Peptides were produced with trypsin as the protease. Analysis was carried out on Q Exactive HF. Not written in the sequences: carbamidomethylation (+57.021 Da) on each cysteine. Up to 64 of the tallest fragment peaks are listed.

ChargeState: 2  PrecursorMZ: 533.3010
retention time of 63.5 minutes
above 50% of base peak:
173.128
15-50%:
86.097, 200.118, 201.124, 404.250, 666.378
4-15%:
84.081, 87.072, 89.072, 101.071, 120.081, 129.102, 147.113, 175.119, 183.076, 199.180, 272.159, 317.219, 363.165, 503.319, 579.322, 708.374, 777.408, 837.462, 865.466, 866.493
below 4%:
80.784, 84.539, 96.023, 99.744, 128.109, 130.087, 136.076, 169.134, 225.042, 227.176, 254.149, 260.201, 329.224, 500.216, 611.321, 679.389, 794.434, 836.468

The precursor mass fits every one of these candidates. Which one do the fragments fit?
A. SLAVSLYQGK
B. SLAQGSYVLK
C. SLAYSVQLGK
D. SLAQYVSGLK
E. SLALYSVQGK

SLAQYVSGLK (D). Count the b and y ions that match: 5 for A, 7 for B, 6 for C, 10 for D and 5 for E.

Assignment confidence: secure
Assignments:
y1 +K: 147.113
y2 +L: 260.201
y3 +G: 317.219
y4 +S: 404.250
y5 +V: 503.319
y6 +Y: 666.378
y7 +Q: 794.434
y8 +A: 865.466
b2 +SL: 201.124
b3 +A: 272.159
y1-H2O: 129.102
y1-NH3: 130.087
y7-NH3: 777.408
b3-H2O: 254.149
a2: 173.128
int. AQY: 363.165
K-NH3 immonium: 84.081
L/I immonium: 86.097
Q immonium: 101.071
Y immonium: 136.076